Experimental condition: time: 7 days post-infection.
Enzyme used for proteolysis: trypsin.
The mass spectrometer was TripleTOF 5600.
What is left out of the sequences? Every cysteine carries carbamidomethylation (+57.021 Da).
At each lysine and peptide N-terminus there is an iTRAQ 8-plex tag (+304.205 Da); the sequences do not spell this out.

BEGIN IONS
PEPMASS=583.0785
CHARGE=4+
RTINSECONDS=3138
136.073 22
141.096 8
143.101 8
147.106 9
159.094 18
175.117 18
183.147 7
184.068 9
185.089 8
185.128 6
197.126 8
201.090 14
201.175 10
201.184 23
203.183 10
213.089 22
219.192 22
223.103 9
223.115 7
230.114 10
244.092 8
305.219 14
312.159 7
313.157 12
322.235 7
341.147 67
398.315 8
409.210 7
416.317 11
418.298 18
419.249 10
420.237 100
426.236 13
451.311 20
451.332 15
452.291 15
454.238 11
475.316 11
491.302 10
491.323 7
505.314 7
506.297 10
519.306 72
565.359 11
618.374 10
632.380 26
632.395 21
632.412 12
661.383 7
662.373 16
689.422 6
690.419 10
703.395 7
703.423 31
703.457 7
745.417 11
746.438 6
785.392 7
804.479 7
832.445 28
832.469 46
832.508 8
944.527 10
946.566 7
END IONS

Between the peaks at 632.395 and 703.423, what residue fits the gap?
Spacing 71.028 -> alanine (A), residue mass 71.037.

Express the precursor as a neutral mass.
2328.285 Da; that is (m/z − 1.00728) times 4.

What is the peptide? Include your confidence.
DVLAEIPDQLVSYMK - very strong, 99%

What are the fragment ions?
420.237 → b1
519.306 → b2
832.469 → b5
703.423 → b4
832.445 → y4
136.073 → imm(Y)
632.395 → b3
451.311 → y1
745.417 → y3
491.302 → a2